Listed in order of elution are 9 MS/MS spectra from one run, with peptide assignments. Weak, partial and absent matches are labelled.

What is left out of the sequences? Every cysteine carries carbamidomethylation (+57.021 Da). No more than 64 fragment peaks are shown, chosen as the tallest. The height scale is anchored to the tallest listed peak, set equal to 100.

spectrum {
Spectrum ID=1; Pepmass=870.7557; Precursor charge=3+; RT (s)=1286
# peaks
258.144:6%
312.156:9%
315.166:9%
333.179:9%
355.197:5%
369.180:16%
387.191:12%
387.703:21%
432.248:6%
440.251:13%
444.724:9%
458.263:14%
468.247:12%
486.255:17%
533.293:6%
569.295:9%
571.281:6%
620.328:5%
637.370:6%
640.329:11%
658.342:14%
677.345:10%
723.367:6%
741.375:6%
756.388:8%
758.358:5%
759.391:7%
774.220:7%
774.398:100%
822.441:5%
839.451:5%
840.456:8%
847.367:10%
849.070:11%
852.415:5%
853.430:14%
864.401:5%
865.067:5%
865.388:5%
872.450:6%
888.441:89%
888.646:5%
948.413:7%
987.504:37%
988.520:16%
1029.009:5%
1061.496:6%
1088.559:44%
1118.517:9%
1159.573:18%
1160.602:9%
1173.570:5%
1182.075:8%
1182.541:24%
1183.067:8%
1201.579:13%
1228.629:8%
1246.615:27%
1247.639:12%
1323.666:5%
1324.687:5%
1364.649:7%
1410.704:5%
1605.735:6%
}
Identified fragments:
| m/z | ion |
|---|---|
| 258.14 | y_5-H2O++ |
| 312.16 | b_3-H2O+ |
| 315.17 | y_3-H2O+ |
| 333.18 | y_3+ |
| 369.18 | b_4-H2O+ |
| 387.19 | b_4+ |
| 387.70 | y_8++ |
| 432.25 | y_4+ |
| 444.72 | y_9++ |
| 458.26 | a_5+ |
| 468.25 | b_5-H2O+ |
| 486.26 | b_5+ |
| 533.29 | y_5+ |
| 569.30 | b_6-H2O+ |
| 620.33 | y_6+ |
| 640.33 | b_7-H2O+ |
| 658.34 | b_7+ |
| 677.35 | y_7+ |
| 741.38 | b_8-H2O+ |
| 756.39 | y_8-H2O+ |
| 759.39 | b_8+ |
| 774.40 | y_8+ |
| 840.46 | b_9-H2O+ |
| 865.07 | precursor-NH3+++ |
| 888.44 | y_9+ |
| 987.50 | y_10+ |
| 1088.56 | y_11+ |
| 1159.57 | y_12+ |
| 1173.57 | a_13+ |
| 1201.58 | b_13+ |
| 1228.63 | y_13-H2O+ |
| 1246.62 | y_13+ |
| 1364.65 | b_14+ |
| 1605.74 | b_17-H2O+ |
Peptide call: ESLGVTATVNN[Deamidated]GGYSATVNPGSTVEGK
Match probability: 85%
Next best: ESLGVTATVN[Deamidated]NGGYSATVNPGSTVEGK [15%]
Localization is not certain.
PTMs: deamidation on N11 | Error: -0.2 ppm

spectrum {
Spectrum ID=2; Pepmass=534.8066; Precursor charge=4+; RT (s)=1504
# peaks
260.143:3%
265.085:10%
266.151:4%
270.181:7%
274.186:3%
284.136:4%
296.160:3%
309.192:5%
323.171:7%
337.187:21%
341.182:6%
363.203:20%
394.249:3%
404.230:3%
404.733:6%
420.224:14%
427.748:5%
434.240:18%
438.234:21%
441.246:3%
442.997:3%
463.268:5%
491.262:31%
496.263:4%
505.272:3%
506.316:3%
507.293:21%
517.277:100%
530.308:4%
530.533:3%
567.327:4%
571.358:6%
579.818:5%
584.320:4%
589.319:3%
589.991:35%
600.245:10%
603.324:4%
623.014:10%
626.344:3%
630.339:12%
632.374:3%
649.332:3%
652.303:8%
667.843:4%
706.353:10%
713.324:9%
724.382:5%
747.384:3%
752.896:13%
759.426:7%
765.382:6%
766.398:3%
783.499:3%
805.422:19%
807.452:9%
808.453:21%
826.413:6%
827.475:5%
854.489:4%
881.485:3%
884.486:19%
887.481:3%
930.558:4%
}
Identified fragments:
| m/z | ion |
|---|---|
| 270.18 | b_3+ |
| 530.31 | precursor-H2O++++ |
| 589.32 | y_5+ |
| 589.99 | y_16+++ |
| 623.01 | y_17+++ |
| 759.43 | y_7+ |
| 884.49 | y_16++ |
| 887.48 | y_8+ |
Peptide call: GLVVPVVRN[Deamidated]ADKQGLAELEK
Match probability: 45%
Next best: -

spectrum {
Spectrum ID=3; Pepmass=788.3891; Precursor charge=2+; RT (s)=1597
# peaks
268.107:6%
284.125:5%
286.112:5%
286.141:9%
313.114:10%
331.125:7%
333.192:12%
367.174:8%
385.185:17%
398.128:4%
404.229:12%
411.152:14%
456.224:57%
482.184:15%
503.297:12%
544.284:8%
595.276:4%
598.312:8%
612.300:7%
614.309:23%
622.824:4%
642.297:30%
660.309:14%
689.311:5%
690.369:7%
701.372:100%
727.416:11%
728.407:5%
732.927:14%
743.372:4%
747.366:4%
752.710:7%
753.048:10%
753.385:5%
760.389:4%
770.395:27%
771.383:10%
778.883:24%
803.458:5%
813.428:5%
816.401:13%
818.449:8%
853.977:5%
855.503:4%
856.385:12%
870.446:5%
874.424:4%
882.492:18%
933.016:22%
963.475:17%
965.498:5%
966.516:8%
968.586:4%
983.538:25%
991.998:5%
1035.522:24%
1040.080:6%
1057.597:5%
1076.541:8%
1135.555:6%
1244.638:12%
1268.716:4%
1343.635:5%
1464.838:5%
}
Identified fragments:
| m/z | ion |
|---|---|
| 284.13 | int. DPA |
| 313.11 | b_3-H2O+ |
| 331.13 | b_3+ |
| 411.15 | b_4-NH3+ |
| 482.18 | b_5-NH3+ |
| 595.28 | b_6-NH3+ |
| 612.30 | b_6+ |
| 614.31 | y_11-NH3++ |
| 622.82 | y_11++ |
| 701.37 | y_6+ |
| 778.88 | precursor-H2O++ |
| 816.40 | y_7+ |
| 856.39 | b_8-H2O+ |
| 963.48 | y_8+ |
| 1076.54 | y_9+ |
| 1244.64 | y_11+ |
Peptide call: QSDPALFDPPFGQR isolated at M+1
Match probability: 85%
Next best: -
PTMs: none

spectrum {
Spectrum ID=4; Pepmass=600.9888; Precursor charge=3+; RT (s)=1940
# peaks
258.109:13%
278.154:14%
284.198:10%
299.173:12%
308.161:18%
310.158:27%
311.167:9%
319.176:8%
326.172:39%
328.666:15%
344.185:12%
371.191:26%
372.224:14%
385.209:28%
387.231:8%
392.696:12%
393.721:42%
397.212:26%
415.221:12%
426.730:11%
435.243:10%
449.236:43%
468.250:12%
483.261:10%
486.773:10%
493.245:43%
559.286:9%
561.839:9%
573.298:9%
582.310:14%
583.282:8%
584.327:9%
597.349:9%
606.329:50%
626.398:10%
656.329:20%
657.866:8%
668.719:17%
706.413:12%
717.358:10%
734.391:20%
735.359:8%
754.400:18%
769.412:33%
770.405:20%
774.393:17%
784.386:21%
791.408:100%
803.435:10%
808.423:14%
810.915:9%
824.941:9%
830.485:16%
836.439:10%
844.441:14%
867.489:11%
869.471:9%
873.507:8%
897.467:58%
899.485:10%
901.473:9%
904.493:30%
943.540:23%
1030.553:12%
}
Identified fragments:
| m/z | ion |
|---|---|
| 278.15 | y_2+ |
| 299.17 | int. QLG |
| 385.21 | b_5++ |
| 449.24 | b_6++ |
| 493.25 | y_4+ |
| 606.33 | y_5+ |
| 656.33 | int. PGFK[Biotin] |
| 717.36 | y_6-NH3+ |
| 734.39 | y_6+ |
| 769.41 | b_5+ |
| 774.39 | y_7-NH3+ |
| 784.39 | int. PGFK[Biotin]Q |
| 791.41 | y_7+ |
| 844.44 | y_13++ |
| 869.47 | a_6+ |
| 897.47 | b_6+ |
| 904.49 | y_8+ |
Peptide call: IPGFK[Biotin]QLGQLSQMK
Match probability: 90%
Next best: -
PTMs: biotinylation on K5 | Error: +1.1 ppm

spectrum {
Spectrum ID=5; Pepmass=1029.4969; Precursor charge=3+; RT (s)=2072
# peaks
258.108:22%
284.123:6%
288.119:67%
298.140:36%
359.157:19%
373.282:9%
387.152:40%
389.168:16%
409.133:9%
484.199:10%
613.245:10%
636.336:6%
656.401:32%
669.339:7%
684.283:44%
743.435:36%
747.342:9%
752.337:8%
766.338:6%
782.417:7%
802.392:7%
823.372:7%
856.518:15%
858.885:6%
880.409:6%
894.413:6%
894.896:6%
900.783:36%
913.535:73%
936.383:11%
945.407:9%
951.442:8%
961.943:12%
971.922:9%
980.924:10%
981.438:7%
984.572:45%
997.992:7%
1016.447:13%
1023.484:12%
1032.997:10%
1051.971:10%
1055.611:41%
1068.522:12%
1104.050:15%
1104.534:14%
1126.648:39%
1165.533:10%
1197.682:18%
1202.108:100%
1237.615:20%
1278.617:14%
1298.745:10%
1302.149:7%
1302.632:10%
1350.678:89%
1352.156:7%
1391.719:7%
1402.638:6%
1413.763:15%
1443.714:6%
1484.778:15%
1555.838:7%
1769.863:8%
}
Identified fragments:
| m/z | ion |
|---|---|
| 258.11 | b_3+ |
| 284.12 | int. GEP |
| 288.12 | int. DTA |
| 298.14 | int. PEA |
| 359.16 | a_4+ |
| 373.28 | y_3+ |
| 387.15 | b_4+ |
| 409.13 | int. AAE[Cation:Na]D |
| 484.20 | b_5+ |
| 613.25 | b_6+ |
| 656.40 | y_6+ |
| 684.28 | b_7+ |
| 743.44 | y_7+ |
| 856.52 | y_8+ |
| 880.41 | b_9+ |
| 913.54 | y_9+ |
| 951.44 | b_10+ |
| 984.57 | y_10+ |
| 1023.48 | precursor-H2O+++ |
| 1033.00 | y_22++ |
| 1055.61 | y_11+ |
| 1068.52 | y_23++ |
| 1104.05 | y_24++ |
| 1126.65 | y_12+ |
| 1197.68 | y_13+ |
| 1202.11 | y_26++ |
| 1237.62 | y_27++ |
| 1298.75 | y_14+ |
| 1302.15 | y_28++ |
| 1350.68 | y_29++ |
| 1413.76 | y_15+ |
| 1443.71 | y_31++ |
| 1484.78 | y_16+ |
| 1555.84 | y_17+ |
Peptide call: AEGEPEAPVAAAEDTAAADTAAAAGLSPADLLK plus a sodium ion in place of a proton (+21.982 Da), site not determined
Match probability: 90%
Next best: -

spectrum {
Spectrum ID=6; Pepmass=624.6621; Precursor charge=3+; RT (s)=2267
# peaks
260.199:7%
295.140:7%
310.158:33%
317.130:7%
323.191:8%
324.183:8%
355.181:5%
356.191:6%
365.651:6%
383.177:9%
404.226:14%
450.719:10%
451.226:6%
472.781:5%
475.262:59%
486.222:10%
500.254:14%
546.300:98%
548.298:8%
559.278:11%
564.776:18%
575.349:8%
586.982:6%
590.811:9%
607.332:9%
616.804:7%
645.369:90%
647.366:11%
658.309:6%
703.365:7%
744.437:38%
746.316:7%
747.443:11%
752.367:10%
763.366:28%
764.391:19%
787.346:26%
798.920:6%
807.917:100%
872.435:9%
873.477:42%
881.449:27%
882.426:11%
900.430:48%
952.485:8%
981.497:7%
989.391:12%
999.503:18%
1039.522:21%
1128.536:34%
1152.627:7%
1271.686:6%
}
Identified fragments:
| m/z | ion |
|---|---|
| 323.19 | y_6++ |
| 404.23 | y_3+ |
| 450.72 | b_6++ |
| 475.26 | y_4+ |
| 500.25 | b_7++ |
| 546.30 | y_5+ |
| 559.28 | a_3+ |
| 564.78 | b_8++ |
| 645.37 | y_6+ |
| 658.31 | b_4+ |
| 744.44 | y_7+ |
| 787.35 | b_5+ |
| 798.92 | b_13++ |
| 872.44 | a_6+ |
| 873.48 | y_8+ |
| 882.43 | b_6-H2O+ |
| 900.43 | b_6+ |
| 981.50 | b_7-H2O+ |
| 999.50 | b_7+ |
| 1128.54 | b_8+ |
Peptide call: MTK[Biotin]AELVEVVAAQTR
Match probability: 40%
Next best: -

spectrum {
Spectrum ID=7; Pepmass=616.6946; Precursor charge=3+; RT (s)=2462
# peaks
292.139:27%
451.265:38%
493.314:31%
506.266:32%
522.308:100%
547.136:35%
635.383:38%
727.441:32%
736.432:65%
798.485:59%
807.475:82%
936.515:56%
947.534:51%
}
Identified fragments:
| m/z | ion |
|---|---|
| 451.27 | y_3+ |
| 522.31 | y_4+ |
| 635.38 | y_5+ |
| 727.44 | b_7+ |
| 736.43 | y_6+ |
| 798.49 | b_8+ |
| 807.48 | y_7+ |
| 936.52 | y_8+ |
Peptide call: VDKLTVAALEATLALYR isolated at M+1
Match probability: 99%
Next best: -
PTMs: none

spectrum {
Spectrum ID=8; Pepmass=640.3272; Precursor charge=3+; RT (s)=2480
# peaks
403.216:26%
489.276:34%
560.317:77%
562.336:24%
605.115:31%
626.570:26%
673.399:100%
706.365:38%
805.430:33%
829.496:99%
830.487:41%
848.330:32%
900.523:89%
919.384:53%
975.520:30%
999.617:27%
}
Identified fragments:
| m/z | ion |
|---|---|
| 489.28 | y_4+ |
| 560.32 | y_5+ |
| 673.40 | y_6+ |
| 829.50 | y_8+ |
| 848.33 | b_7+ |
| 900.52 | y_9+ |
| 919.38 | b_8+ |
Peptide call: DEQEFAQAVAGVLANSIR isolated at M+1
Match probability: 90%
Next best: -
PTMs: none

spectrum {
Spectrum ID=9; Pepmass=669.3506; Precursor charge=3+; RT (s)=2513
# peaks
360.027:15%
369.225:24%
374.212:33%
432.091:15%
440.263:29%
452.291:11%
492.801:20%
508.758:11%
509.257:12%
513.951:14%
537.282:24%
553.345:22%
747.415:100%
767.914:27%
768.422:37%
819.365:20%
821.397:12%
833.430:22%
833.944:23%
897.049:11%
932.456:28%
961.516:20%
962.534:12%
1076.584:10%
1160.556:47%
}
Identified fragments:
| m/z | ion |
|---|---|
| 374.21 | y_6++ |
| 537.28 | y_4+ |
| 747.42 | y_6+ |
| 767.91 | y_13++ |
| 768.42 | y_13++ isotope |
| 819.37 | b_8+ |
| 833.43 | y_14++ |
| 932.46 | b_9+ |
| 961.52 | y_8+ |
| 1160.56 | b_11+ |
Peptide call: SGPVMPDLIIDVPLFSQR and a sodium ion in place of a proton (+21.982 Da), position not fixed by the fragments
Match probability: 40%
Next best: -

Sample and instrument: The sample comes from Myxococcus xanthus. Cells with biotin 100 µM and cephalexin 35 µg/ml for 4 h; RIPA lysis, streptavidin bead enrichment, on-bead trypsin digest, C18 desalting; nanoLC C18 40 min gradient, Orbitrap Exploris 480, data-dependent acquisition. Experimental condition: material: cells; treatment: biotin 100 µM and cephalexin 35 µg/ml; time: 4 h; medium: 1% CTT liquid medium; extract: streptavidin enrichment of biotinylated proteins, on-bead tryptic digest. Enzyme used for proteolysis: trypsin. The fragmentation method was HCD, and the measurements were made on Orbitrap Exploris 480.